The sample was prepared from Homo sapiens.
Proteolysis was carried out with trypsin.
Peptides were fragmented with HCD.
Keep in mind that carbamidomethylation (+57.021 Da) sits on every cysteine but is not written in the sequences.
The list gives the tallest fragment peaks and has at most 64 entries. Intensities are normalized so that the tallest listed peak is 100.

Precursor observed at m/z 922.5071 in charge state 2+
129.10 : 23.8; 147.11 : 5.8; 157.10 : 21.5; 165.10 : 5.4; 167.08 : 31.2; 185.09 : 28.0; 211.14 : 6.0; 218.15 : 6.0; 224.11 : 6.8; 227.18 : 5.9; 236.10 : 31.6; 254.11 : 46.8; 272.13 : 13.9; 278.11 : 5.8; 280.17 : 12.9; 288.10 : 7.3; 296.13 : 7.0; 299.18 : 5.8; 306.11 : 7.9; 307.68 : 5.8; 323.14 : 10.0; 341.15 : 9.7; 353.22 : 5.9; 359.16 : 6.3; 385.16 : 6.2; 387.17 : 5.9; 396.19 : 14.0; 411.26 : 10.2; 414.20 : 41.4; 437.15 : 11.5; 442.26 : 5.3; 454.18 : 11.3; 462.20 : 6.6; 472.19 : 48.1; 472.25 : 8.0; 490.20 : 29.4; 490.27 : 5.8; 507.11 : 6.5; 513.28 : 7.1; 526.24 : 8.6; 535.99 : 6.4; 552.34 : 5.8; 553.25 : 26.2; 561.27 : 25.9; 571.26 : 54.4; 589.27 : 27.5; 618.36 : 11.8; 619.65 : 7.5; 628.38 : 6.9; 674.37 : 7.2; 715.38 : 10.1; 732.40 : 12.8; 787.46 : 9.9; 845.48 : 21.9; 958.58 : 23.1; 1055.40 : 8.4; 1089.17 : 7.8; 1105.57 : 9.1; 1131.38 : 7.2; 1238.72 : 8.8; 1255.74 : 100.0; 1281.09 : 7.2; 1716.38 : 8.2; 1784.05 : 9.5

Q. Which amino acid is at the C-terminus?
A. Lysine, i.e. K.

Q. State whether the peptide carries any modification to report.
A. No, none.

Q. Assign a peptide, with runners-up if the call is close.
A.
* SPSSMVPSILINKAQGSK | 99%

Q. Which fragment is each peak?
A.
  129.10 y1-H2O+
  147.11 y1+
  157.10 a2+
  167.08 b2-H2O+
  185.09 b2+
  227.18 internal-IL
  254.11 b3-H2O+
  272.13 b3+
  341.15 b4-H2O+
  359.16 b4+
  411.26 internal-PSIL
  462.20 a5+
  472.19 b5-H2O+
  472.25 y5-H2O+
  490.20 b5+
  490.27 y5+
  561.27 a6+
  571.26 b6-H2O+
  589.27 b6+
  618.36 y6+
  628.38 y12++
  715.38 y7-NH3+
  732.40 y7+
  845.48 y8+
  958.58 y9+
  1238.72 y12-NH3+
  1255.74 y12+

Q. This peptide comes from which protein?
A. Glutathione hydrolase 5 proenzyme (GGT5, P36269), residues 467 to 484.

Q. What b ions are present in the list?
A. b2, b3, b4, b5 and b6.

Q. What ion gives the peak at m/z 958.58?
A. The peak at m/z 958.58 is assigned to y9+, which represents the last 9 residues (LINKAQGSK), charge 1+.

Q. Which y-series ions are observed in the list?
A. y1, y5, y6, y7, y8, y9 and y12.